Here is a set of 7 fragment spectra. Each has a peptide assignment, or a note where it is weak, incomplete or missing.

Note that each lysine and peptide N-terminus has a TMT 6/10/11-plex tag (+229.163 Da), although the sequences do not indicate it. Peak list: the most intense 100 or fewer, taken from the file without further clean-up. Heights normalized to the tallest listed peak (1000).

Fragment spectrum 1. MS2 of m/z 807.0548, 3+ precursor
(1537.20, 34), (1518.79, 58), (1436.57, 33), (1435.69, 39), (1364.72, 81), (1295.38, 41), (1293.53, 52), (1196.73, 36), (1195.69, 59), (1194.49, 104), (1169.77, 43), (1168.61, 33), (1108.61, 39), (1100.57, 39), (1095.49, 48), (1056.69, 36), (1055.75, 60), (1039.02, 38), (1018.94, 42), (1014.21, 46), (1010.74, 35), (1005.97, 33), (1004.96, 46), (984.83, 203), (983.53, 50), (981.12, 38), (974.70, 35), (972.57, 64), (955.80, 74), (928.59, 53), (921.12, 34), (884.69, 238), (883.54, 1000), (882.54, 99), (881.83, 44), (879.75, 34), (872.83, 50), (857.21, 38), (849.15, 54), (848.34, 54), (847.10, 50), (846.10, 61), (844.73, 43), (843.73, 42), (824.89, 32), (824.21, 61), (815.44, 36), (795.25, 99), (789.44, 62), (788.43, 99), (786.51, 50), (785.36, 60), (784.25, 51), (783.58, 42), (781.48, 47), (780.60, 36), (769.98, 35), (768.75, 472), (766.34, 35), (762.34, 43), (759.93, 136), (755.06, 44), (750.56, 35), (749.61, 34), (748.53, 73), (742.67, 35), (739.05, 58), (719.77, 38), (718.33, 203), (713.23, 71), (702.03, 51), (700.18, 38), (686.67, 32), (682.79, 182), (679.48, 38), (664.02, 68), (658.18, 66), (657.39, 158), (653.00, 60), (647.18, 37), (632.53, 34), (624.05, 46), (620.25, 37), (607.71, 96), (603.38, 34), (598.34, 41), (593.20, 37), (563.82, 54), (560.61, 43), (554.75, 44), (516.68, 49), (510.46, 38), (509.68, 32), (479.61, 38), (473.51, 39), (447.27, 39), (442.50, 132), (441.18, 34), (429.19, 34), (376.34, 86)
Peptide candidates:
- TAS(+79.97)S(+79.97)EDDVVAATPEPIAK 50%
- T(+79.97)AS(+79.97)SEDDVVAATPEPIAK 25%
- T(+79.97)ASS(+79.97)EDDVVAATPEPIAK 20%
Assigned peaks for the first candidate:
y1	376.34
y6 2+	442.50
y2	447.27
y4	657.39
b10 2+	682.79
b11 2+ or b4-H2O	718.33
b12-H2O 2+	759.93
b12 2+ or b13-H3PO4 2+	768.75
y6	883.54
y6 M+1	884.69
y7	984.83
y8	1055.75
y8 M+1	1056.69
b7	1095.49
b8	1194.49
b9	1293.53
b10	1364.72
b11	1435.69
b11 M+1	1436.57

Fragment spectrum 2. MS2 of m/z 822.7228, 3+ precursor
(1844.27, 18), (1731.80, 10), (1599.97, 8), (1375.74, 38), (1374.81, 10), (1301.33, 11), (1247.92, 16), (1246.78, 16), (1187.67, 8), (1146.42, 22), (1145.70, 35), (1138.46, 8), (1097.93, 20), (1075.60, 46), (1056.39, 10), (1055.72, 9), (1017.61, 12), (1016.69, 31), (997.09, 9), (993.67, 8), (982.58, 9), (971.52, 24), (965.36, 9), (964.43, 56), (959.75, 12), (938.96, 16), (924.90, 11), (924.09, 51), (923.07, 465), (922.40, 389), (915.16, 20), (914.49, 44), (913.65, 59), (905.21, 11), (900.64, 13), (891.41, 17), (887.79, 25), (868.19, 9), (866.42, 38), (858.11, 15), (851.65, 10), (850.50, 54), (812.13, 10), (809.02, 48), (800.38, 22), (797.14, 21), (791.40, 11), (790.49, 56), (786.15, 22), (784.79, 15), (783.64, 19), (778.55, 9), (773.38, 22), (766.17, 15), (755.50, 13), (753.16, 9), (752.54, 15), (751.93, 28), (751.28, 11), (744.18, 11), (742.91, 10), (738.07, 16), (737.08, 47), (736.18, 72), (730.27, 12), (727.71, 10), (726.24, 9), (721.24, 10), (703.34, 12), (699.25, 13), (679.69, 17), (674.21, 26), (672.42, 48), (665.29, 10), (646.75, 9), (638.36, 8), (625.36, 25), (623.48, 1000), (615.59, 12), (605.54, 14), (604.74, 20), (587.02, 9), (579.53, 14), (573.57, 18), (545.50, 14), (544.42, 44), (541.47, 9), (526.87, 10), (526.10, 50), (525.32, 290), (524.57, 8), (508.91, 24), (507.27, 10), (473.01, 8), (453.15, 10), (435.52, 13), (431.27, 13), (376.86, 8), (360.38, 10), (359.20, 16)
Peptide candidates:
- SNIQTNEETQQNNLPS(+79.97)PSR 95%
Assigned peaks:
y5-H3PO4	525.32
b3	544.42
b3 M+1	545.50
y5	623.48
b4	672.42
b11 2+	751.93
b5	773.38
b12 2+	809.02
y7	850.50
y7 M+1	851.65
b6	887.79
b14 2+	922.40
y8	964.43
y8 M+1	965.36
b7	1016.69
b7 M+1	1017.61
b8	1145.70

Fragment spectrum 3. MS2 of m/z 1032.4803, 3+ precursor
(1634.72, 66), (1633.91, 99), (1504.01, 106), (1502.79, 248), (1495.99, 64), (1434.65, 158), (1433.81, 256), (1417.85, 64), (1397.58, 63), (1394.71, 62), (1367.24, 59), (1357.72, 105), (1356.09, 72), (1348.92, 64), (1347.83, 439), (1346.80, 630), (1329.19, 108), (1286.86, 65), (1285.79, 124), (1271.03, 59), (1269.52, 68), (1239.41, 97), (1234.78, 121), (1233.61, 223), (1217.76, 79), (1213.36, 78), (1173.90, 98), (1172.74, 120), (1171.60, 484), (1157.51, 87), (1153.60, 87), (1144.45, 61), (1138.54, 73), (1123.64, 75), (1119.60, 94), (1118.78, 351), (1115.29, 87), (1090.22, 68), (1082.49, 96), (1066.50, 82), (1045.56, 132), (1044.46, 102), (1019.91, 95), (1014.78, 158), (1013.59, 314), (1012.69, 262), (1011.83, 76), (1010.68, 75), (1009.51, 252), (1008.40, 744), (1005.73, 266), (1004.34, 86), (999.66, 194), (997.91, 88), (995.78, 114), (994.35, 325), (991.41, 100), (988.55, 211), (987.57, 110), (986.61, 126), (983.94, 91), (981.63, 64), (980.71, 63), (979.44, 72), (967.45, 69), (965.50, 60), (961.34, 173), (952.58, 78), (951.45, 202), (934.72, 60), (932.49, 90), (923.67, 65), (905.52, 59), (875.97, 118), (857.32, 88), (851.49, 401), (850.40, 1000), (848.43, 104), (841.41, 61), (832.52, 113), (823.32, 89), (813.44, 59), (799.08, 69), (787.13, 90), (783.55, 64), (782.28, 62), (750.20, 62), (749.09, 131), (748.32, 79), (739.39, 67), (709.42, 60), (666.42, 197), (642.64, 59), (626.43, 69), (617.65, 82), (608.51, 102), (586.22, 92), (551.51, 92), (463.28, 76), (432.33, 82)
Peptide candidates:
- GLGANM(+15.99)SEIDLSS(+79.97)PLNYGTPSSM(+15.99)GSIR 95%
Assigned peaks:
y4	432.33
b5	642.64
y6	666.42
y8	850.40
y8 M+1	851.49
b15-H3PO4 2+	857.32
y9	951.45
y9 M+1	952.58
b8-NH3	988.55
b17-H3PO4 2+	995.78
b8	1005.73
y10	1008.40
y10 M+1	1009.51
b17 2+	1044.46
b9	1118.78
b9 M+1	1119.60
y11-H2O	1153.60
y11	1171.60
y11 M+1	1172.74
b10	1233.61
b10 M+1	1234.78
y12	1285.79
y12 M+1	1286.86
b11	1346.80
b11 M+1	1347.83
b12	1433.81
b12 M+1	1434.65
b13-H3PO4	1502.79

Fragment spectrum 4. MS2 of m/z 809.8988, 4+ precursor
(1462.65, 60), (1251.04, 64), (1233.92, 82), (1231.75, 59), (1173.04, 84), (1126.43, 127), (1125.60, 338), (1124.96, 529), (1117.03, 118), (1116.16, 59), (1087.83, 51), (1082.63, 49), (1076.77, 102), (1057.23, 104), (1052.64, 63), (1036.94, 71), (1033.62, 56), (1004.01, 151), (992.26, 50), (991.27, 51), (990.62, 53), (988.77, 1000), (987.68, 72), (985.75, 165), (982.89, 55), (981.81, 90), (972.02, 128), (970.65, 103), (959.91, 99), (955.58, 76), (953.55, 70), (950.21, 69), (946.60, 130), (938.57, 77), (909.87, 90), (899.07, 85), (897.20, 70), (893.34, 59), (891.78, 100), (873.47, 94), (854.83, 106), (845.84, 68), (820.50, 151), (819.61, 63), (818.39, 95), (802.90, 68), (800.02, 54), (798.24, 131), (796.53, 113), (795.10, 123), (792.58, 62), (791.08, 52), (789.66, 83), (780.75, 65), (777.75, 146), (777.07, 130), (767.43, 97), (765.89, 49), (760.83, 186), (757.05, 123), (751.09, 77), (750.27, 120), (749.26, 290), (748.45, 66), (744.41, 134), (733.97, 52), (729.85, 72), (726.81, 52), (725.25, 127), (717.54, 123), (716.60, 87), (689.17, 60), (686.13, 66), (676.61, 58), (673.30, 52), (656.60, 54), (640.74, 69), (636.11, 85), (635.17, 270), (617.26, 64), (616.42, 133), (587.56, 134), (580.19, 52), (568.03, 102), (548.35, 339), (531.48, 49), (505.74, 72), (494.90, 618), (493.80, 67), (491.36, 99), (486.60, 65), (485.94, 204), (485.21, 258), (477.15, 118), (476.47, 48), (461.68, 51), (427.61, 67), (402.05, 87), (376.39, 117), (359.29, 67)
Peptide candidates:
- TAT(+79.97)PPKDEANAEQNGGEPAANSGDK 85%
- T(+79.97)ATPPKDEANAEQNGGEPAANSGDK 15%
Assigned peaks for the first candidate:
y1-NH3	359.29
y1	376.39
b3-H3PO4	485.21
y2	491.36
y8 2+	494.90
y3	548.35
b6 2+	568.03
y11 2+ or b7-H2O 2+	616.42
y4	635.17
y4 M+1	636.11
y12 2+	673.30
b9-H3PO4 2+	676.61
y6	820.50
y7-H2O or b12-H2O 2+	873.47
b13 2+	946.60
y8	988.77
b17 2+ or b18-H3PO4 2+	1124.96

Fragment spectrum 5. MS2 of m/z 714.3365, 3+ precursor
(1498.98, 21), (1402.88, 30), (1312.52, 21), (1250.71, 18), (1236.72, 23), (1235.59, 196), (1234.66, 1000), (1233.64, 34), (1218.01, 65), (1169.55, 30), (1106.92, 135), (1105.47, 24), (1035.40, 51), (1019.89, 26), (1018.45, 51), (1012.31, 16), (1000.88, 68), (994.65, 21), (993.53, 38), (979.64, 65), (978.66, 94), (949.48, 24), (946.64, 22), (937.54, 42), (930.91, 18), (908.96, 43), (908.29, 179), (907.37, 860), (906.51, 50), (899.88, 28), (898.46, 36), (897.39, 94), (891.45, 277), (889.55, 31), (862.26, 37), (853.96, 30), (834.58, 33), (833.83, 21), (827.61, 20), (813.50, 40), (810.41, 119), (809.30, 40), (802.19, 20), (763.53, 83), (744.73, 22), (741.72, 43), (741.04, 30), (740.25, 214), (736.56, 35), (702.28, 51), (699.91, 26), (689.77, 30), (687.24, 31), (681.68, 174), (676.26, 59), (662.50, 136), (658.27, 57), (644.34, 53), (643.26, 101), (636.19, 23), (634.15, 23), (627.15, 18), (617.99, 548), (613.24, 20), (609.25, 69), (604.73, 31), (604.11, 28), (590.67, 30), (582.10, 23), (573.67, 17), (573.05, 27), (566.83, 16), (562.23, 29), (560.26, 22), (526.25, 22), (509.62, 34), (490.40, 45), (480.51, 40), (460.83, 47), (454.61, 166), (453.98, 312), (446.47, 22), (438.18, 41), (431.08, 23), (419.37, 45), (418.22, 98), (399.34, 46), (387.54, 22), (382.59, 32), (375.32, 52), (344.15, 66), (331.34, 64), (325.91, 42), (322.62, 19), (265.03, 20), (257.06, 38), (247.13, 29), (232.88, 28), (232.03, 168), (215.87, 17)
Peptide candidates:
- VM(+15.99)DATQSQQPS(+79.97)PQSVGR 99%
Assigned peaks:
y2	232.03
y3	331.34
y4	418.22
y8 2+	453.98
b9 2+	617.99
y6	643.26
b4	662.50
y13 2+	740.25
b5	763.53
y7	810.41
b13-H3PO4 2+	813.50
b6	891.45
y8 or y16 2+	907.37
y9-H3PO4	937.54
b7	978.66
b7 M+1	979.64
y9	1035.40
b9	1234.66
b9 M+1	1235.59
y11	1250.71

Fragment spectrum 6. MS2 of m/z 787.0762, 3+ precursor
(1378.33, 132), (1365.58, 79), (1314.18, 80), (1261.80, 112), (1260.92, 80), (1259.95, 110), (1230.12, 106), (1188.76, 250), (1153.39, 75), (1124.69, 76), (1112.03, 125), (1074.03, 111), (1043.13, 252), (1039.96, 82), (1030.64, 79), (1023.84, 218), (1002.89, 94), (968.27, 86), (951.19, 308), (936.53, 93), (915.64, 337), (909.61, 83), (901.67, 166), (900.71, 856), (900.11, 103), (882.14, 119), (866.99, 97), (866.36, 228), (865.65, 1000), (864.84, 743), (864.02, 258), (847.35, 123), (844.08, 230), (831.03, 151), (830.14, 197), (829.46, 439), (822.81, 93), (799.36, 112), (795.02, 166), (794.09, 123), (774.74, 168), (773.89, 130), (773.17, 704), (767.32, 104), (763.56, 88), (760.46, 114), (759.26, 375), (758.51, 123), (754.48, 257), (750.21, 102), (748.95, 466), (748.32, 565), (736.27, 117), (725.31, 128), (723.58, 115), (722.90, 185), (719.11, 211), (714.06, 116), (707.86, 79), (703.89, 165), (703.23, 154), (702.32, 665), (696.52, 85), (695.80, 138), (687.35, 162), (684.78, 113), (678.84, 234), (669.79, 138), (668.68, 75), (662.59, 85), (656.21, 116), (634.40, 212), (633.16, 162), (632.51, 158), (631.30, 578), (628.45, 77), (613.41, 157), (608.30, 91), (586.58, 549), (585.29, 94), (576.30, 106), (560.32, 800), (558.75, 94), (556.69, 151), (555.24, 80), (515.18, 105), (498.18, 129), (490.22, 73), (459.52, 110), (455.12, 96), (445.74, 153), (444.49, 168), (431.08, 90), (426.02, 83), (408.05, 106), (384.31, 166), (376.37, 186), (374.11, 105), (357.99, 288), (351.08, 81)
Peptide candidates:
- LKEEAAATTAAAAAATTT(+79.97)SA 40%
- LKEEAAATTAAAAAATTTS(+79.97)A 30%
- LKEEAAATTAAAAAATT(+79.97)TSA 25%
Assigned peaks for the first candidate:
b2 2+	351.08
y3	357.99
y5	560.32
b7 2+	586.58
y6	631.30
y7	702.32
y7 M+1	703.23
b10 2+	722.90
prec-H3PO4 3+	754.48
b11 2+	758.51
y8	773.17
b12 2+	794.09
b13 2+ or b3	829.46
b14 2+	864.84
b15 2+	900.71
y10	915.64
b16 2+	951.19
b18-H3PO4 2+	1043.13

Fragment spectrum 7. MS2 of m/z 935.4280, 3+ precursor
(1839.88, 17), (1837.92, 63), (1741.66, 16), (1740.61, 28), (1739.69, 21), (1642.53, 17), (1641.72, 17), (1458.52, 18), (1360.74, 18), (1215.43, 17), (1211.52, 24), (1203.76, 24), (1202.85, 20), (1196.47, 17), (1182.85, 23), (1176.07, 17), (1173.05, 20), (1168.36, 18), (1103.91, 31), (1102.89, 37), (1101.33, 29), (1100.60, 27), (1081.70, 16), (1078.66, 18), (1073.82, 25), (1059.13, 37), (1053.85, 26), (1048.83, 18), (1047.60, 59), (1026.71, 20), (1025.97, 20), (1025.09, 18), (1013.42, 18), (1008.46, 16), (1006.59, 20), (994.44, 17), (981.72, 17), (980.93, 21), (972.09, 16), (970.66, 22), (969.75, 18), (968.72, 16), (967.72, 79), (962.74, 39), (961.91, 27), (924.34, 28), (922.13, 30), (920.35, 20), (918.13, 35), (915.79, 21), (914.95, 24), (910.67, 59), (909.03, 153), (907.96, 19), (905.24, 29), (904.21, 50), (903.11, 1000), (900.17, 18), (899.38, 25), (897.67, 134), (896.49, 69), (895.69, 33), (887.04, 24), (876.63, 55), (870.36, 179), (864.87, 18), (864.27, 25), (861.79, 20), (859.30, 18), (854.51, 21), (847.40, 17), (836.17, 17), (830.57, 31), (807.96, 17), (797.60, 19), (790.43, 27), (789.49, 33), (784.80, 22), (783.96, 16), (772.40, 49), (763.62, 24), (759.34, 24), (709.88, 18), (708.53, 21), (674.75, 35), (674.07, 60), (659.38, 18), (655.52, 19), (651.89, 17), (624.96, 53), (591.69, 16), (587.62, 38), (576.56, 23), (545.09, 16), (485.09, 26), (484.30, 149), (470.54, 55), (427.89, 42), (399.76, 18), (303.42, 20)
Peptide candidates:
- KPLGIPS(+79.97)DS(+79.97)EDEEDELEQR 99%
Assigned peaks:
b4 2+	427.89
b5 2+	484.30
b1	587.62
b8-H3PO4 2+	624.96
b8 2+	674.07
b9-H3PO4 2+	708.53
y6	789.49
b11-H3PO4 2+	830.57
b4	854.51
y14-H3PO4 2+ or b11-H2O 2+	870.36
prec-H3PO4 3+	903.11
b5	967.72
b5 M+1	968.72
y8	1047.60
y14-H3PO4	1739.69
y13	1740.61
y13 M+1	1741.66

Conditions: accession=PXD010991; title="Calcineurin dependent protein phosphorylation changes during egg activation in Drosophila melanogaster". Derived from Drosophila melanogaster. Sample conditions: material: mature oocytes and activated unfertilized eggs (mixed in TMT set); extract: global proteome (high-pH reversed-phase fractions combined); mixed conditions: control and calcineurin-perturbed germline, oocyte and activated egg. The peptides result from digestion with trypsin. Note that the instrument was Orbitrap Fusion. Expect fragment mass errors of up to 0.5 m/z.